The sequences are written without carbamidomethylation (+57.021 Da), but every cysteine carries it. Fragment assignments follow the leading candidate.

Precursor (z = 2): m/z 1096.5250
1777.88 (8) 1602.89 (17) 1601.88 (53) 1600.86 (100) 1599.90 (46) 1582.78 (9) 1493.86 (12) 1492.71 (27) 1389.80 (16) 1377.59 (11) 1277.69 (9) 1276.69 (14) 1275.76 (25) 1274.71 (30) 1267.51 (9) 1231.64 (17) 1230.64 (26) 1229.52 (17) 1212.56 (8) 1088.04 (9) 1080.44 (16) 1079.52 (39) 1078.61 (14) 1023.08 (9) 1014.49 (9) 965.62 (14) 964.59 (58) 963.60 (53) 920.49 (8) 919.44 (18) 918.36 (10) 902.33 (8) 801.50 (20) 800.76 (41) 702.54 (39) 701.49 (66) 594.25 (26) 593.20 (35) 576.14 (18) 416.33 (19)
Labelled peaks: 416.33 is y(3), 576.14 is b(4)-17, 593.20 is b(4), 701.49 is y(6), 702.54 is y(6) iso1, 800.76 is y(14)(2+), 918.36 is b(7), 963.60 is y(8), 1078.61 is y(9), 1212.56 is b(10)-17, 1229.52 is b(10), 1274.71 is y(11), 1275.76 is y(11) iso1, 1582.78 is y(14)-17, 1599.90 is y(14)
Top candidate: WQYDPNNPVDFDGLDIKR
Certainty: highly likely
PTMs: none | Explained intensity: 44% | Bonds covered: 6 of 17 | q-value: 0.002 | Protein match: Transcription regulatory protein SNF12 (SNF12, P53628) | Location: 268-285

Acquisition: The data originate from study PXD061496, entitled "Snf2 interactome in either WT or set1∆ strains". Organism of origin: Saccharomyces cerevisiae. The sample: material: Snf2-GFP affinity purification; extract: GFP nanobody pull-down, in-gel trypsin digest. The proteins were cleaved with trypsin. The instrument in this experiment was Orbitrap Fusion. Low-resolution MS/MS; allow 0.5 m/z on fragment masses.